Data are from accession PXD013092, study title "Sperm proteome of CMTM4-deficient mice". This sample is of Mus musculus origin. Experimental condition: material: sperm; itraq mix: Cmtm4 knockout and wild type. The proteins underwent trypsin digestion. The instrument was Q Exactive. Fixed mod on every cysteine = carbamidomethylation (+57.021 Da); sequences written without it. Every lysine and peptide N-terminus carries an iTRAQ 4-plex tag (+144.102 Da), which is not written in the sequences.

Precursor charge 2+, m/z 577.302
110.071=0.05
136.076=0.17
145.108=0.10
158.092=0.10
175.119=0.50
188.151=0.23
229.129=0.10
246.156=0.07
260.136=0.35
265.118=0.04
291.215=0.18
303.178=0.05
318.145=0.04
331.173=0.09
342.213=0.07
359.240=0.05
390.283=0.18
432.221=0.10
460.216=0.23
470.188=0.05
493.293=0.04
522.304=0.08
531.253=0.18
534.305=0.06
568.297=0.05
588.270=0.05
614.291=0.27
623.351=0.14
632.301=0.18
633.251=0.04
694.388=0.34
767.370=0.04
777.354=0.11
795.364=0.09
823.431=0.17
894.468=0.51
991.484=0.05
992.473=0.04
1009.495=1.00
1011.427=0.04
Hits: {"DAEATYLAR": "very high"}
Modified residues: only the fixed ones
Molecular formula: C47[13C]3H80N13[15N]O17
Matched intensity: 67%
Cleavages seen: 8 of 8
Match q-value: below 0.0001
Source protein: Keratin, type I cytoskeletal 19 (Krt19, P19001)
Protein positions: 269-277
Neutral mass: 1152.589 Da
Labelled peaks: 175.12 (y1), 246.16 (y2), 359.24 (y3), 522.30 (y4), 623.35 (y5), 694.39 (y6), 823.43 (y7), 894.47 (y8), 260.14 (b1), 331.17 (b2), 460.22 (b3), 531.25 (b4), 632.30 (b5), 795.36 (b6), 158.09 (y1-17), 229.13 (y2-17), 342.21 (y3-17), 614.29 (b5-18), 777.35 (b6-18), 303.18 (a2), 432.22 (a3), 767.37 (a6), 568.30 (precursor-18^2), 265.12 (internal-TY), 136.08 (immonium Y), 145.11 (cleaved tag)